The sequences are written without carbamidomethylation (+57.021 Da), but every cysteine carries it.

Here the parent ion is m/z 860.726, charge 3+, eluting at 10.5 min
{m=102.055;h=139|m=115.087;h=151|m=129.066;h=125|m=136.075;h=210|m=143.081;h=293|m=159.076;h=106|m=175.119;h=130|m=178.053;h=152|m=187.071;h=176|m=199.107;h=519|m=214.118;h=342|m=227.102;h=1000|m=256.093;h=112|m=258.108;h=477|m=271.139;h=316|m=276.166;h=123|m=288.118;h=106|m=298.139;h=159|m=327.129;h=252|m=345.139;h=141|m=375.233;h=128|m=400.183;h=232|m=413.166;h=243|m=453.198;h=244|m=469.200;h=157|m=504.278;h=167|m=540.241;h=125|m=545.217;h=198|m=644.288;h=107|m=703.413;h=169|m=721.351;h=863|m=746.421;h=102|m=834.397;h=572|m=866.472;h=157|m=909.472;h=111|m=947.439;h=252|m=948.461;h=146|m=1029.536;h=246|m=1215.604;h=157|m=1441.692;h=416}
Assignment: [+43.0058]-VAGESAEPEPEPEADYYAKEVTR
Match probability: 0.99
Close rivals: none close
Modifications: carbamylation on the N-terminus; Theoretical neutral mass: 2579.1664 Da; Explained intensity: 88%; Cleavages seen: 15 of 22; From protein: Transforming growth factor beta-1 proprotein (TGFB1, P01137); Protein's organism: Homo sapiens; Stretches of unproven order: S5-E7, P8-E9, P10-E11, P12-E13, A14-D15, A18-K19
Identified fragments:
{m=102.055;h=139 (imm E)|m=115.087;h=151 (a1)|m=129.066;h=125 (internal AG)|m=136.075;h=210 (imm Y)|m=143.081;h=293 (b1)|m=159.076;h=106 (internal SA)|m=175.119;h=130 (y1)|m=178.053;h=152 (?)|m=187.071;h=176 (internal GE)|m=199.107;h=519 (internal EP-CO)|m=214.118;h=342 (b2)|m=227.102;h=1000 (internal EP)|m=256.093;h=112 (?)|m=258.108;h=477 (internal AGE)|m=271.139;h=316 (b3)|m=276.166;h=123 (y2)|m=288.118;h=106 (internal ESA)|m=298.139;h=159 (internal AEP)|m=327.129;h=252 (?)|m=345.139;h=141 (internal AGES)|m=375.233;h=128 (y3)|m=400.183;h=232 (b4)|m=413.166;h=243 (internal PEAD)|m=453.198;h=244 (internal EPEP)|m=469.200;h=157 (b5-H2O)|m=504.278;h=167 (y4)|m=540.241;h=125 (b6-H2O)|m=545.217;h=198 (?)|m=644.288;h=107 (?)|m=703.413;h=169 (y6)|m=721.351;h=863 (y12²⁺)|m=746.421;h=102 (?)|m=834.397;h=572 (y14²⁺)|m=866.472;h=157 (y7)|m=909.472;h=111 (?)|m=947.439;h=252 (y16²⁺)|m=948.461;h=146 (?)|m=1029.536;h=246 (y8)|m=1215.604;h=157 (y10)|m=1441.692;h=416 (y12)}

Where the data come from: The biological material was derived from Homo sapiens. The study examines whether PAD2 enzymatically citrullinates the latency-associated peptide (LAP) of TGF-beta1 and maps the modified arginines. LAP incubated with PAD2 is compared with LAP alone by LC-MS/MS, partly using inclusion-list acquisition. Experimental condition: material: recombinant latency-associated peptide of TGF-beta1. The proteins had been digested by trypsin. Precursors were fragmented using HCD.